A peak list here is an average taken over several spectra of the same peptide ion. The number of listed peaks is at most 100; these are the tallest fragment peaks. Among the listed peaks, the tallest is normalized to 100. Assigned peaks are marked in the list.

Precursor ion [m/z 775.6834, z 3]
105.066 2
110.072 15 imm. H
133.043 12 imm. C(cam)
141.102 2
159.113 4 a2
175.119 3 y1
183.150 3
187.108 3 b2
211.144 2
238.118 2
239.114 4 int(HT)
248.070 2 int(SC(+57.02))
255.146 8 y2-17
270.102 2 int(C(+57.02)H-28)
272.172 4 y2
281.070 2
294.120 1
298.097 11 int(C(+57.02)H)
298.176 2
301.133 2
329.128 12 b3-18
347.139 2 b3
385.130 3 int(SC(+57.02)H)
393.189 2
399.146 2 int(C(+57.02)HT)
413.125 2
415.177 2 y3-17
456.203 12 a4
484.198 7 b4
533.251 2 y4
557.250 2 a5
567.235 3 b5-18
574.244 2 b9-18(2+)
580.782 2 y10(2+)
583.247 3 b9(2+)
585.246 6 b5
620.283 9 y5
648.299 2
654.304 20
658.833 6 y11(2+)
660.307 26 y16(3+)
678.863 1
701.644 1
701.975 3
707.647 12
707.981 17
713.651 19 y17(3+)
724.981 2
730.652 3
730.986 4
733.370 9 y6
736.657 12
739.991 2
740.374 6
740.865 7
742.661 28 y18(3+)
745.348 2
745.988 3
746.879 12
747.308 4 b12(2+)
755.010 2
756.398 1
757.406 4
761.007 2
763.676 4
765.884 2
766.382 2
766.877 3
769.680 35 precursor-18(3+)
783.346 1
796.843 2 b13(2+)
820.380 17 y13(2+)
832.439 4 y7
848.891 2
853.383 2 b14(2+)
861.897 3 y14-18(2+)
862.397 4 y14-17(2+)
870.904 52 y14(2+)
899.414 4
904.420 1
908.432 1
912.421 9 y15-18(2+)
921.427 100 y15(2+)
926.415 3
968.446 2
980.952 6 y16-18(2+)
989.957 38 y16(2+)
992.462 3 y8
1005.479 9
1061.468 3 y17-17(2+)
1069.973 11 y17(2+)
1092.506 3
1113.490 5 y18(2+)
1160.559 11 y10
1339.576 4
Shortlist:
#1 VSC(+57.02)HTTC(+57.02)YRPAC(+57.02)VISTC(+57.02)PR (0.99)
Formula: C94H153N31O30S4
Theoretical neutral mass: 2324.0282 Da
Explained intensity: 74%
Protein: Keratin-associated protein 4-8 (KRTAP4-8, Q9BYQ9)
Protein's organism: Homo sapiens

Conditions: This one is from Homo sapiens. Fragmentation = HCD.